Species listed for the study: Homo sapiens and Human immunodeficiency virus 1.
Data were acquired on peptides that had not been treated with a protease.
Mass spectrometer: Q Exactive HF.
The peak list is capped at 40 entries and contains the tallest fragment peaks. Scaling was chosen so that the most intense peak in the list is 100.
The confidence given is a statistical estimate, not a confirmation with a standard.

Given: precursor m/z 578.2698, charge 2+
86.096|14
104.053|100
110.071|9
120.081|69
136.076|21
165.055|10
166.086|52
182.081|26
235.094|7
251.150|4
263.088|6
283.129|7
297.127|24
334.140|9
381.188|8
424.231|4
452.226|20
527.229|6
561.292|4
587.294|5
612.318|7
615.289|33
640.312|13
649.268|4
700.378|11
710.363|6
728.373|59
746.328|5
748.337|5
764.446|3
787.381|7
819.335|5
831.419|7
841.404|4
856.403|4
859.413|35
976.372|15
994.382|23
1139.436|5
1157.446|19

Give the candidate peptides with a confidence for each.
- TAAHAYIMMF - 0.99

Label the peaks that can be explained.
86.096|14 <imm(L/I)>
104.053|100 <imm(M)>
110.071|9 <imm(H)>
120.081|69 <imm(F)>
136.076|21 <imm(Y)>
165.055|10 <none>
166.086|52 <y1>
182.081|26 <none>
235.094|7 <internal MM-CO>
251.150|4 <none>
263.088|6 <internal MM>
283.129|7 <none>
297.127|24 <y2>
334.140|9 <none>
381.188|8 <b4>
424.231|4 <a5>
452.226|20 <b5>
527.229|6 <none>
561.292|4 <none>
587.294|5 <a6>
612.318|7 <none>
615.289|33 <b6>
640.312|13 <none>
649.268|4 <none>
700.378|11 <a7>
710.363|6 <b7-H2O>
728.373|59 <b7>
746.328|5 <none>
748.337|5 <none>
764.446|3 <none>
787.381|7 <none>
819.335|5 <none>
831.419|7 <a8>
841.404|4 <b8-H2O>
856.403|4 <none>
859.413|35 <b8>
976.372|15 <none>
994.382|23 <none>
1139.436|5 <none>
1157.446|19 <none>

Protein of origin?
E3 ubiquitin-protein ligase HUWE1 (HUWE1, Q7Z6Z7, Homo sapiens), residues 897 to 906.

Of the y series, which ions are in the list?
y1 and y2.